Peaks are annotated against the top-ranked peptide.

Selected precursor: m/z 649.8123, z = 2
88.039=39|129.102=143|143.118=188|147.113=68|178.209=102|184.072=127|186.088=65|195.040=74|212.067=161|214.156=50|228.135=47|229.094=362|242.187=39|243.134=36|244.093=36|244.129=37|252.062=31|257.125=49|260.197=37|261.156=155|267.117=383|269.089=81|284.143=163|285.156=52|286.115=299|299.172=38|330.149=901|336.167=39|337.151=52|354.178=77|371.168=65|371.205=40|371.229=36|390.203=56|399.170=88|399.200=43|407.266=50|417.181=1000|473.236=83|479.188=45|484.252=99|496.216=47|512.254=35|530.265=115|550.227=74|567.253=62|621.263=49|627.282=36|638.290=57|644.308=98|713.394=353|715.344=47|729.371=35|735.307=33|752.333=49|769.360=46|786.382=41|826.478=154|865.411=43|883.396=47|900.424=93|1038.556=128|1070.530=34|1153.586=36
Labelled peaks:
147.113  y(1)
260.197  y(2)
417.181  b(4)
530.265  b(5)
644.308  b(6)
129.102  y(1)-H2O
242.187  y(2)-H2O
865.411  y(7)-NH3
399.170  b(4)-H2O
512.254  b(5)-H2O
627.282  b(6)-NH3
330.149  internal MPT
88.039  D immonium
Likeliest peptide: SMPTINS[Phospho]LDLK (0.98)
Modifications: phosphorylation on S7; Molecular formula: C52H92N13O21PS; Calculated monoisotopic mass: 1297.5989 Da; Matched intensity: 36%; Bond coverage: 5 of 10

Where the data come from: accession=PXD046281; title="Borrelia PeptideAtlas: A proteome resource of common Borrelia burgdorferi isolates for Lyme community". The material is from Borreliella burgdorferi. Experimental condition: run type: fraction series; strain: B31-5A4; extract: total proteome, high pH reversed-phase fractionation; fraction: fraction 3.